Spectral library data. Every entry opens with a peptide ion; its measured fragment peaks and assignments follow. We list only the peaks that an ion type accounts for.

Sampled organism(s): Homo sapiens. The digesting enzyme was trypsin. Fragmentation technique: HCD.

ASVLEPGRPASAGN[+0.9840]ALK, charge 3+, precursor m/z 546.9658
(129.102, 581) [y1-H2O]  (130.086, 596) [y1-NH3]  (131.082, 428) [a2]
(147.113, 1166) [y1]  (159.076, 684) [b2]  (159.113, 387) [internal-SV-CO]
(185.165, 795) [internal-VL-CO]  (187.108, 278) [internal-SV]  (213.160, 583) [internal-VL]
(215.139, 468) [internal-LE-CO]  (240.134, 2964) [b3-H2O]  (243.134, 771) [internal-LE]
(258.145, 1047) [b3]  (260.197, 776) [y2]  (300.191, 130) [internal-SVL]
(311.182, 390) [internal-PGR]  (331.234, 1425) [y3]  (343.232, 180) [a4]
(371.229, 422) [b4]  (446.258, 222) [y4]  (482.261, 180) [b5-H2O]
(521.788, 209) [y11 2+]  (561.308, 323) [y12-H2O 2+]  (561.803, 455) [y12-NH3 2+]
(570.312, 10000) [y12 2+]  (625.828, 1313) [y13-H2O 2+]  (634.833, 3284) [y13 2+]
(661.351, 135) [y7]  (691.375, 4304) [y14 2+]  (740.908, 764) [y15 2+]
(784.430, 270) [y16 2+]  (829.439, 562) [y9]  (1139.612, 342) [y12]
ID confidence: 0.99

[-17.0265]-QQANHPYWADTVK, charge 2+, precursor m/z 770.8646
(101.072, 1909) [immonium Q]  (110.072, 10000) [immonium H]  (129.103, 5518) [y1-H2O]
(130.087, 4666) [y1-NH3]  (136.076, 2573) [immonium Y]  (147.113, 5825) [y1]
(159.092, 1810) [immonium W]  (173.129, 657) [internal-TV-CO]  (183.113, 671) [internal-TV-H2O]
(201.124, 946) [internal-TV]  (212.103, 748) [a2]  (217.082, 492) [internal-DT]
(233.129, 1621) [internal-PY-CO]  (240.098, 2156) [b2]  (246.181, 787) [y2]
(261.125, 1031) [internal-PY]  (283.143, 494) [a3]  (311.137, 714) [b3]
(347.230, 515) [y3]  (462.259, 696) [y4]  (490.252, 540) [y8 2+]
(518.242, 1946) [internal-PYWA]  (533.295, 760) [y5]  (534.241, 3201) [a5]
(549.769, 526) [y9-H2O 2+]  (562.237, 2954) [b5]  (719.376, 815) [y6]
(822.353, 922) [b7]  (882.429, 593) [y7]  (979.486, 1600) [y8]
(1008.449, 707) [b8]
ID confidence: 0.99

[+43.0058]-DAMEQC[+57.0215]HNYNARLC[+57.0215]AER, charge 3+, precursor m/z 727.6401
(159.041, 585) [b1]  (175.119, 3000) [y1]  (230.077, 6235) [b2]
(261.091, 821) [internal-ME]  (361.117, 2568) [b3]  (490.162, 555) [b4]
(495.254, 818) [y8 2+]  (576.783, 1310) [y9 2+]  (633.807, 4092) [y10 2+]
(651.283, 1956) [y15 3+]  (674.961, 2944) [y16 3+]  (702.334, 7271) [y11 2+]
(721.638, 617) [prec-H2O 3+]  (721.968, 1748) [prec-NH3 3+]  (773.835, 711) [y12-NH3 2+]
(782.351, 7832) [y12 2+]  (837.867, 2386) [y13-NH3 2+]  (846.381, 6553) [y13 2+]
(901.901, 1964) [y14-H2O 2+]  (910.902, 10000) [y14 2+]  (976.424, 2529) [y15 2+]
(1011.940, 782) [y16 2+]  (1249.568, 1199) [y10-NH3]
ID confidence: 0.99

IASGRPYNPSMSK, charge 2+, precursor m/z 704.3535
(104.053, 1970) [immonium M]  (129.102, 5102) [y1-H2O]  (130.086, 2759) [y1-NH3]
(147.113, 4619) [y1]  (157.097, 502) [internal-PS-CO]  (157.133, 2886) [a2]
(167.081, 853) [internal-PS-H2O]  (185.092, 728) [internal-PS]  (185.128, 2995) [b2]
(216.134, 2703) [y2-H2O]  (219.080, 429) [internal-SM]  (234.145, 10000) [y2]
(272.161, 419) [b3]  (365.185, 3516) [y3]  (375.166, 755) [internal-PYN]
(403.164, 498) [internal-PSMS]  (430.223, 1219) [b8 2+]  (452.218, 723) [y4]
(478.752, 597) [b9 2+]  (485.283, 2567) [b5]  (513.261, 1996) [b10-H2O 2+]
(522.268, 1422) [b10 2+]  (531.263, 543) [y5-H2O]  (549.270, 4819) [y5]
(612.294, 1609) [y11 2+]  (631.300, 446) [b12 2+]  (647.814, 2005) [y12 2+]
(663.314, 877) [y6]  (695.351, 3407) [prec-H2O 2+]  (717.407, 520) [a7]
(745.398, 1287) [b7]  (831.445, 1221) [a8]  (859.440, 9766) [b8]
(923.429, 2077) [y8]  (1015.530, 1255) [a10]  (1025.515, 1470) [b10-H2O]
(1043.528, 4025) [b10]  (1146.572, 3460) [a11]  (1174.566, 4819) [b11]
(1223.585, 1623) [y11]  (1233.606, 1234) [a12]  (1243.584, 532) [b12-H2O]
(1261.598, 1957) [b12]  (1277.591, 476) [y12-NH3]  (1294.624, 885) [y12]
ID confidence: 0.99